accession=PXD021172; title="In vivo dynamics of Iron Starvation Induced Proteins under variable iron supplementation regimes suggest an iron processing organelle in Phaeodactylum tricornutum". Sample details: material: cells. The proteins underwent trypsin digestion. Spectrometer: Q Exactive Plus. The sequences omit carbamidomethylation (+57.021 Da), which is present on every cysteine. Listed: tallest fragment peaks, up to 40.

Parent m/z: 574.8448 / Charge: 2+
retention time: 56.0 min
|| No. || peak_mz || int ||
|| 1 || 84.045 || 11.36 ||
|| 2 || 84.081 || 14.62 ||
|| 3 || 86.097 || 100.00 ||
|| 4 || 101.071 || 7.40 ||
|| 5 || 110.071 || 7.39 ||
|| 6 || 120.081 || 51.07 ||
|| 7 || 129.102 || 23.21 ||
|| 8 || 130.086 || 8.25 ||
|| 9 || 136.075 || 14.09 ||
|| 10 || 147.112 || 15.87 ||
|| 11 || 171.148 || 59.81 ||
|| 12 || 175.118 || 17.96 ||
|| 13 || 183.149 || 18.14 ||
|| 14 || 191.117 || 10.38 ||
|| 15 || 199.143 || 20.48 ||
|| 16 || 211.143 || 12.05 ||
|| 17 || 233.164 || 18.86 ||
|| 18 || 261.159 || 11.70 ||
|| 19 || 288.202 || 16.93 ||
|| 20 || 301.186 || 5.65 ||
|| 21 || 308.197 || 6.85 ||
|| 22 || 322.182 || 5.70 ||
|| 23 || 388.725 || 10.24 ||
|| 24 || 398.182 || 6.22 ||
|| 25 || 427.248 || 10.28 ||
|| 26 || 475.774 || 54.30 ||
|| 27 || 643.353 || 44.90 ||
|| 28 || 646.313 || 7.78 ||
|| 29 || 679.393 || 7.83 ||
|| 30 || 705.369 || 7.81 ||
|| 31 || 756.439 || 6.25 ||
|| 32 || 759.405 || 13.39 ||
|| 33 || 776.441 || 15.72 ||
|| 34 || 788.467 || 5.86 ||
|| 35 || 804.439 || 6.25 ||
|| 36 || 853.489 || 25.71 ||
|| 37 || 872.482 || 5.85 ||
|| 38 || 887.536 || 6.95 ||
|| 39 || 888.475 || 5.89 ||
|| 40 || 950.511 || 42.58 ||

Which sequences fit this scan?
VVPPLPWNVK, 0.99

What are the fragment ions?
imm(K-NH3): 84.081
imm(L/I): 86.097
y1-H2O: 129.102
y1-NH3: 130.086
y1: 147.112
a2: 171.148
int. PL-CO: 183.149
b2: 199.143
int. PL: 211.143
int. PPL: 308.197
y5²⁺: 322.182
int. PWN: 398.182
y7²⁺: 427.248
y8²⁺: 475.774
y5: 643.353
int. PPLPWN: 705.369
y6: 756.439
y7: 853.489